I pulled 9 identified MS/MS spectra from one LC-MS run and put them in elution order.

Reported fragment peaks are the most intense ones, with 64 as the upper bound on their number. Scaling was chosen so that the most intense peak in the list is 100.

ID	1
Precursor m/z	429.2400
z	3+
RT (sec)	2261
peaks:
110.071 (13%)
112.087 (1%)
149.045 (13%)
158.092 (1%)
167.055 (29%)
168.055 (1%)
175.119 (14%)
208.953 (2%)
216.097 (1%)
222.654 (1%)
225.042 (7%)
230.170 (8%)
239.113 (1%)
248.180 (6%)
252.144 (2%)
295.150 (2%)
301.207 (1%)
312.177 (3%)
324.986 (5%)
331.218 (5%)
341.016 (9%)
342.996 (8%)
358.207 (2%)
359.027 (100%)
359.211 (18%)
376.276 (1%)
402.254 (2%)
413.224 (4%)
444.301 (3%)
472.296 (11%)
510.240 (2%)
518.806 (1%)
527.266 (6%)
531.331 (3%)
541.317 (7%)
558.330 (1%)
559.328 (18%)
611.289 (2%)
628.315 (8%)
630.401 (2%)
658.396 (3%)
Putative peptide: [TMT6plex]-EISVTNTHR
Confidence: secure
Annotation:
* 110.071 = imm(H)
* 112.087 = imm(R-NH3)
* 158.092 = y1-NH3
* 175.119 = y1
* 230.170 = whole tag
* 295.150 = y2-NH3
* 312.177 = y2
* 331.218 = a1
* 359.211 = b1
* 413.224 = y3
* 444.301 = a2
* 472.296 = b2
* 510.240 = y4-NH3
* 527.266 = y4
* 531.331 = a3
* 541.317 = b3-H2O
* 559.328 = b3
* 611.289 = y5-NH3
* 628.315 = y5
* 630.401 = a4
* 658.396 = b4

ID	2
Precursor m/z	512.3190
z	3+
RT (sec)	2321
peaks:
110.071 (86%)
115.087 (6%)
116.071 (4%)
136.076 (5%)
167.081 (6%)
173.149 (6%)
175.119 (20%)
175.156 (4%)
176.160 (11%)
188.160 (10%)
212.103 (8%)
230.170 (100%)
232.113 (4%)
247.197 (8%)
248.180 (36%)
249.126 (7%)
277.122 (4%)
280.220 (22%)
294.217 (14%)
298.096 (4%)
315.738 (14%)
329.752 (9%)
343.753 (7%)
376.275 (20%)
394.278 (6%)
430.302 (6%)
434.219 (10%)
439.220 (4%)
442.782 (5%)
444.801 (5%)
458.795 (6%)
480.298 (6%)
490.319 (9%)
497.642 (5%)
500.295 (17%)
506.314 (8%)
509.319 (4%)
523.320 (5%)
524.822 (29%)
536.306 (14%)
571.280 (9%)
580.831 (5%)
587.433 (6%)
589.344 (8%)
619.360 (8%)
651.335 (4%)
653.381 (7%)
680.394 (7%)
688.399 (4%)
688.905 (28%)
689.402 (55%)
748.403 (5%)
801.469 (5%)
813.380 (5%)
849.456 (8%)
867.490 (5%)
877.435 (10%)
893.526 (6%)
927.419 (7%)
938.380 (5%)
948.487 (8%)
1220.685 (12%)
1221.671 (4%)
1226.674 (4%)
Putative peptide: [TMT6plex]-K[TMT6plex]VTEENK[TMT6plex]
Confidence: probable
Annotation:
* 230.170 = whole tag
* 294.217 = b1^2+
* 343.753 = b2^2+
* 376.275 = y1
* 394.278 = b3^2+
* 458.795 = b4^2+
* 490.319 = y2
* 506.314 = precursor-H2O^3+
* 523.320 = b5^2+
* 587.433 = b1
* 619.360 = y3
* 748.403 = y4
* 849.456 = y5

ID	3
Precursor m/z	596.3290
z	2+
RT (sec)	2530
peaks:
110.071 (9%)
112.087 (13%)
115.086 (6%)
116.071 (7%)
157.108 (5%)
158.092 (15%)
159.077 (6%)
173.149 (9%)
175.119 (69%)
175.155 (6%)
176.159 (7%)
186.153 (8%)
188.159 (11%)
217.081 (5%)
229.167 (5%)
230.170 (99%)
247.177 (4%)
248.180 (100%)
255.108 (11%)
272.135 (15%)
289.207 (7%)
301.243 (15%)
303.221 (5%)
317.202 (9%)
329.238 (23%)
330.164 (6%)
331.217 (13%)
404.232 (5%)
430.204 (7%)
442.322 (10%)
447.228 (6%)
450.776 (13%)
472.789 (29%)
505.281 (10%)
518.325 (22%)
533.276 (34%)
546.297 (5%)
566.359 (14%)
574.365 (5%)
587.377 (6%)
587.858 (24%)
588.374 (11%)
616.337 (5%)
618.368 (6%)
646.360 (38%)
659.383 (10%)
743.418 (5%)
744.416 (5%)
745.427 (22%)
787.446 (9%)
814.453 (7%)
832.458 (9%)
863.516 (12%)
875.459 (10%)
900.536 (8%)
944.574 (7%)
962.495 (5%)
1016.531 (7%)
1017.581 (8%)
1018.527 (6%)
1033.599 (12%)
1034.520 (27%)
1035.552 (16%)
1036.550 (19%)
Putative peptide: [TMT6plex]-SSELVSANR
Confidence: secure
Annotation:
* 112.087 = imm(R-NH3)
* 157.108 = y1-H2O
* 158.092 = y1-NH3
* 175.119 = y1
* 230.170 = whole tag
* 272.135 = y2-NH3
* 289.207 = a1
* 317.202 = b1
* 330.164 = internal SEL
* 404.232 = b2
* 430.204 = y4-NH3
* 447.228 = y4
* 505.281 = a3
* 533.276 = b3
* 546.297 = y5
* 618.368 = a4
* 646.360 = b4
* 659.383 = y6
* 745.427 = b5
* 814.453 = b6-H2O
* 832.458 = b6
* 875.459 = y8

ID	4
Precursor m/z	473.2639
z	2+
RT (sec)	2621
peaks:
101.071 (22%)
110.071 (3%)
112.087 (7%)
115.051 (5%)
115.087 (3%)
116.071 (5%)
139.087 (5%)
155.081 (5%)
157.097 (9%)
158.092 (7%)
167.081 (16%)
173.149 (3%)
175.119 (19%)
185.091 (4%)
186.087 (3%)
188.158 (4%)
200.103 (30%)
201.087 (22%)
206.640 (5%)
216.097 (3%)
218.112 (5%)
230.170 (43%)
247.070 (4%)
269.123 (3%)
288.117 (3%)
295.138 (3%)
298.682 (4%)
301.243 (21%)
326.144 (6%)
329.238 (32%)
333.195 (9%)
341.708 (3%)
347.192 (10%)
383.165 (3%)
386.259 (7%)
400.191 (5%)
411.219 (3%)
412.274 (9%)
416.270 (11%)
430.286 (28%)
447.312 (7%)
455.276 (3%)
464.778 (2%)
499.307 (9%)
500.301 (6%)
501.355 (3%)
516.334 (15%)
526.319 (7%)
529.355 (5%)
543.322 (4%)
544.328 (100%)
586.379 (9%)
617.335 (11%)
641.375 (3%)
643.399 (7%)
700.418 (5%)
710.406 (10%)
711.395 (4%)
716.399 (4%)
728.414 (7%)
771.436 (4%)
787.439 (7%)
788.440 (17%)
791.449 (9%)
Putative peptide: [TMT6plex]-VTNPSQA
Confidence: secure
Annotation:
* 101.071 = imm(Q)
* 157.097 = internal PS-CO
* 167.081 = internal PS-H2O
* 185.091 = internal PS
* 200.103 = y2-H2O
* 201.087 = y2-NH3
* 216.097 = internal TN
* 218.112 = y2
* 230.170 = whole tag
* 288.117 = y3-NH3
* 301.243 = a1
* 329.238 = b1
* 412.274 = b2-H2O
* 430.286 = b2
* 516.334 = a3
* 526.319 = b3-H2O
* 544.328 = b3
* 641.375 = b4
* 700.418 = a5
* 710.406 = b5-H2O
* 728.414 = b5
Likely also present: [TMT6plex]-VSLGGQR (2+, m/z 473.29): y1 175.119, b2 416.270, b3 529.355, b4 586.379, y6 617.335, b5 643.399

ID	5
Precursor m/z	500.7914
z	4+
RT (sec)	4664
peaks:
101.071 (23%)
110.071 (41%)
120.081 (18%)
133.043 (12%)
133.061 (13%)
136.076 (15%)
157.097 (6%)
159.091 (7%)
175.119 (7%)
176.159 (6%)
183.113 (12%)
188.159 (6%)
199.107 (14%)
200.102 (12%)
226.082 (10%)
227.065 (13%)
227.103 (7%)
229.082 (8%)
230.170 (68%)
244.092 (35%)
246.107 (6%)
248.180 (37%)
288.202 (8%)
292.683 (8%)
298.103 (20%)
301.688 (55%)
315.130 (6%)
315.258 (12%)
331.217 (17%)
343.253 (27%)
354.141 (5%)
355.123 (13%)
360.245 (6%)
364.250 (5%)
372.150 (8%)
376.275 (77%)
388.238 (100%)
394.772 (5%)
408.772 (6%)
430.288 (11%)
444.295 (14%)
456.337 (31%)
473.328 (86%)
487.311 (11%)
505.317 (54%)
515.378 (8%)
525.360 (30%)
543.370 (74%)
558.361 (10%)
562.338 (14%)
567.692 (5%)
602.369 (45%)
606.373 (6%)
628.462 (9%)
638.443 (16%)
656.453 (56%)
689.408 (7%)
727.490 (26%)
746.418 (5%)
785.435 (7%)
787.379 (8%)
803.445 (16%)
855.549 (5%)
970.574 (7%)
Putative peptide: [TMT6plex]-ILSLAQDQVGGSPEK[TMT6plex]
Confidence: secure
Annotation:
* 101.071 = imm(Q)
* 157.097 = internal VG
* 199.107 = internal PE-CO
* 200.102 = internal AQ
* 227.103 = internal PE
* 230.170 = whole tag
* 244.092 = internal QD
* 292.683 = y3-H2O^2+
* 301.688 = y3^2+
* 315.130 = internal AQD
* 315.258 = a1
* 343.253 = b1
* 372.150 = internal QDQ
* 376.275 = y1
* 456.337 = b2
* 487.311 = y2-H2O
* 505.317 = y2
* 515.378 = a3
* 525.360 = b3-H2O
* 543.370 = b3
* 602.369 = y3
* 628.462 = a4
* 638.443 = b4-H2O
* 656.453 = b4
* 689.408 = y4
* 727.490 = b5
* 746.418 = y5
* 785.435 = y6-H2O
* 803.445 = y6
* 855.549 = b6
* 970.574 = b7

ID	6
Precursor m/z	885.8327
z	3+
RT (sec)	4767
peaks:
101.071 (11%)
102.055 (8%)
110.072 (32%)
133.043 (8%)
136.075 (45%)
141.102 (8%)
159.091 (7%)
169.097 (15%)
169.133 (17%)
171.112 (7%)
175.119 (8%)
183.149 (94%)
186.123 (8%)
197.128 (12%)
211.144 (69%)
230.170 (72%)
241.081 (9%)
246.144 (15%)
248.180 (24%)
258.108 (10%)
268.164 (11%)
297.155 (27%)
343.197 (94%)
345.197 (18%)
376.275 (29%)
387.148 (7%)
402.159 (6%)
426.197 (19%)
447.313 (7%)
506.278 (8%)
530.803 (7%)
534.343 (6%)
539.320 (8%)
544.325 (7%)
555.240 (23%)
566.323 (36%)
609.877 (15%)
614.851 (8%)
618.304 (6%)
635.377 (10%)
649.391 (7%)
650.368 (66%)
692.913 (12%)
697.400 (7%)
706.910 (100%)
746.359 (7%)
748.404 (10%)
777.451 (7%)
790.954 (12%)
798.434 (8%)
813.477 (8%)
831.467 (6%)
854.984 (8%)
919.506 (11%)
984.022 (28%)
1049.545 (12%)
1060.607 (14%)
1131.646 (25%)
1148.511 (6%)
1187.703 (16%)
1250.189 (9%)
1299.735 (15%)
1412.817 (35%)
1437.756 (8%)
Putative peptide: [TMT6plex]-FELELK[TMT6plex]PTGEVEQYSAK[TMT6plex]
Confidence: probable
Annotation:
* 101.071 = imm(Q)
* 102.055 = imm(E)
* 136.075 = imm(Y)
* 230.170 = whole tag
* 376.275 = y1
* 447.313 = y2
* 506.278 = b2
* 534.343 = y3
* 609.877 = b6^2+
* 649.391 = b7-H2O^2+
* 697.400 = y4
* 748.404 = b4
* 1437.756 = y11

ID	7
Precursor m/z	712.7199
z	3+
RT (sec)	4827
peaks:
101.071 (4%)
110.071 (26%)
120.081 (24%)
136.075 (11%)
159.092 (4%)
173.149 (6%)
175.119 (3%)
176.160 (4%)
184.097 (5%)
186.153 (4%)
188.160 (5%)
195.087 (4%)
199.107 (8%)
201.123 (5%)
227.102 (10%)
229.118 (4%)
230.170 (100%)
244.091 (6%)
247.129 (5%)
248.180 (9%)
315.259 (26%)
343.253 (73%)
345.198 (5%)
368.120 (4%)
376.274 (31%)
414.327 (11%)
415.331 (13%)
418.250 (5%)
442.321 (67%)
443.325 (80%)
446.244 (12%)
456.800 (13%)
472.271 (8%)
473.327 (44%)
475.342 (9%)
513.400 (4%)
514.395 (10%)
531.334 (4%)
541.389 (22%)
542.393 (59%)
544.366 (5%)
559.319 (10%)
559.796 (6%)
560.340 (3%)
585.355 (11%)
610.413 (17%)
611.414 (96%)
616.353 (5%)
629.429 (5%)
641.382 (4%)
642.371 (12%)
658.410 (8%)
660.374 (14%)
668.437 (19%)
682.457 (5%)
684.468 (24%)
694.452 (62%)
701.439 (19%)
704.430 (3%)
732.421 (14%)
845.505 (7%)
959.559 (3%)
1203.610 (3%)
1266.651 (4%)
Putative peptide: [TMT6plex]-QNLFLNEDQFNAPK[TMT6plex]
Confidence: probable
Annotation:
* 101.071 = imm(Q)
* 120.081 = imm(F)
* 230.170 = whole tag
* 376.274 = y1
* 472.271 = b2
* 473.327 = y2
* 544.366 = y3
* 585.355 = b3
* 641.382 = y4-NH3
* 658.410 = y4
* 704.430 = a4
* 732.421 = b4
* 845.505 = b5
* 959.559 = b6
* 1203.610 = b8

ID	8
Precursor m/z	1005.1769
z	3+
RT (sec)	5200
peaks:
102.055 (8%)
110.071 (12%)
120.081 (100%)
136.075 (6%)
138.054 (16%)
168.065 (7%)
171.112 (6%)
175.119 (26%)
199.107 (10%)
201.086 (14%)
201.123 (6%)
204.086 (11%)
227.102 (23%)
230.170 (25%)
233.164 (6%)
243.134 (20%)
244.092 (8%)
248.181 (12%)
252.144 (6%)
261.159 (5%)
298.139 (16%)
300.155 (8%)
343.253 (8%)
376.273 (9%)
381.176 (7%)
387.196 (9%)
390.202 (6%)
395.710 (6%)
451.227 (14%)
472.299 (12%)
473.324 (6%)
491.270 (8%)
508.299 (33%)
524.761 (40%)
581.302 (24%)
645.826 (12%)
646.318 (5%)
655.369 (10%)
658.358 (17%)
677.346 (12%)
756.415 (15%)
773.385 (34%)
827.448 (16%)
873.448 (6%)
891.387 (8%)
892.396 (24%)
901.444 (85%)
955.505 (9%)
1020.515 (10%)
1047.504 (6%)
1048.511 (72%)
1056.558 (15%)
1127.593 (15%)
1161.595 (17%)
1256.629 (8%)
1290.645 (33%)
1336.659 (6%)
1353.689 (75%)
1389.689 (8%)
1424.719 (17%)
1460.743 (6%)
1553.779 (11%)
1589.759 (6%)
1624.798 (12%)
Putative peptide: [TMT6plex]-LEGEDQFLEVAEAPEATQATFPVHR
Confidence: secure
Annotation:
* 102.055 = imm(E)
* 110.071 = imm(H)
* 120.081 = imm(F)
* 171.112 = internal VA
* 175.119 = y1
* 199.107 = internal PE-CO
* 201.086 = internal AE
* 227.102 = internal PE
* 230.170 = whole tag
* 233.164 = internal FL-CO
* 243.134 = internal LE
* 244.092 = internal DQ
* 261.159 = internal FL
* 298.139 = internal EAP
* 300.155 = internal EVA
* 343.253 = b1
* 390.202 = internal FLE
* 472.299 = b2
* 491.270 = y4-NH3
* 508.299 = y4
* 655.369 = y5
* 658.358 = b4
* 677.346 = y12^2+
* 756.415 = y6
* 773.385 = b5
* 827.448 = y7
* 873.448 = a6
* 901.444 = b6
* 955.505 = y8
* 1020.515 = a7
* 1048.511 = b7
* 1056.558 = y9
* 1127.593 = y10
* 1161.595 = b8
* 1256.629 = y11
* 1290.645 = b9
* 1336.659 = y12-NH3
* 1353.689 = y12
* 1389.689 = b10
* 1424.719 = y13
* 1460.743 = b11
* 1553.779 = y14
* 1624.798 = y15

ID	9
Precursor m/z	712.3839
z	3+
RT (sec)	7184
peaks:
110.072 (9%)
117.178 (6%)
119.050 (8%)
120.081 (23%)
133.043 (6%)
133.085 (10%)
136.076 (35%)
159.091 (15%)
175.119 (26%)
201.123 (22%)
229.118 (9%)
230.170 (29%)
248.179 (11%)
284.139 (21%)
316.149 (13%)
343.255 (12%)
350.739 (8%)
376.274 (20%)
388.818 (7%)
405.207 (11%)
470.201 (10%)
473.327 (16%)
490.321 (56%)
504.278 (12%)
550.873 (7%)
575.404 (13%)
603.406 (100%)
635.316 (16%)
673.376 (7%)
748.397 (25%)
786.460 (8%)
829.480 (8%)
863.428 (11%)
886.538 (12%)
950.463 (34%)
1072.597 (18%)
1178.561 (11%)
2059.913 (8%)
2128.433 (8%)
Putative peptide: [TMT6plex]-IFLPWADLSDLMVTER
Confidence: secure
Annotation:
* 120.081 = imm(F)
* 159.091 = imm(W)
* 175.119 = y1
* 201.123 = internal LS
* 229.118 = internal DL
* 230.170 = whole tag
* 284.139 = internal PW
* 316.149 = internal DLS
* 343.255 = b1
* 405.207 = y3
* 470.201 = internal PWAD
* 490.321 = b2
* 504.278 = y4
* 575.404 = a3
* 603.406 = b3
* 635.316 = y5
* 748.397 = y6
* 863.428 = y7
* 886.538 = b5
* 950.463 = y8
* 1072.597 = b7
* 1178.561 = y10

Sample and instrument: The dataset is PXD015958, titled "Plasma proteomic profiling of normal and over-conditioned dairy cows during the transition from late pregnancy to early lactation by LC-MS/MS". Source species: Bos taurus. Digestion protease: trypsin. Spectra were acquired on Q Exactive Plus.